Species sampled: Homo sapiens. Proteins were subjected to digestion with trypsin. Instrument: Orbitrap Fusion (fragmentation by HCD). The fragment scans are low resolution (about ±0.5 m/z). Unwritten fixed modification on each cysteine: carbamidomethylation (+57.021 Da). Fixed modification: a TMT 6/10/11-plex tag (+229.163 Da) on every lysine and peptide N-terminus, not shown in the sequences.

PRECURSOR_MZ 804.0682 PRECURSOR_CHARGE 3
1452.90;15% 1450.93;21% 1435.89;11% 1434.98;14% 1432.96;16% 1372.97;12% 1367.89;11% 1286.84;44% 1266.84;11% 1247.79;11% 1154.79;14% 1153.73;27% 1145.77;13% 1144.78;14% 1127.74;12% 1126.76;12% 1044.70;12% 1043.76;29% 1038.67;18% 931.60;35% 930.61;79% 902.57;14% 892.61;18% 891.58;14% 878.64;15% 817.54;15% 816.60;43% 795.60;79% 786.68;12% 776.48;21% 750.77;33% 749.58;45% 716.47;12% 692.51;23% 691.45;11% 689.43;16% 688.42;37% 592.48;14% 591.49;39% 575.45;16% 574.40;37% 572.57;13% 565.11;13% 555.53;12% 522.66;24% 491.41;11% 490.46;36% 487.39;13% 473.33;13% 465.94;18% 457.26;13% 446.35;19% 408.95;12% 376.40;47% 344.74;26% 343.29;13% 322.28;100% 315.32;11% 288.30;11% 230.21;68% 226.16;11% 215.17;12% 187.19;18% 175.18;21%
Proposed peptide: DTQNQNITLDCEGTTNK
Match confidence: high, 99%
Alternative assignments: none
Mods: only the fixed ones
Calculated mass: 2409.1848 Da
Precursor mass error: -0.8 ppm
Share of listed intensity explained: 47%
Cleavages seen: 15 of 16
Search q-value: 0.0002
Protein: Inactive histone-lysine N-methyltransferase 2E (KMT2E, Q8IZD2)
Order not shown by the fragments: D1-T2
Fragment ions: 376.40 (y1) | 408.95 (b5^2) | 446.35 (b2) | 490.46 (y2) | 491.41 (y2 13C) | 574.40 (b3) | 575.45 (b3 13C) | 591.49 (y3) | 592.48 (y3 13C) | 688.42 (b4) | 689.43 (b4 13C) | 692.51 (y4) | 749.58 (y5) | 816.60 (b5) | 817.54 (b5 13C) | 878.64 (y6) | 902.57 (a6) | 930.61 (b6) | 931.60 (b6 13C) | 1038.67 (y7) | 1043.76 (b7) | 1044.70 (b7 13C) | 1144.78 (b8) | 1153.73 (y8) | 1154.79 (y8 13C) | 1266.84 (y9) | 1367.89 (y10)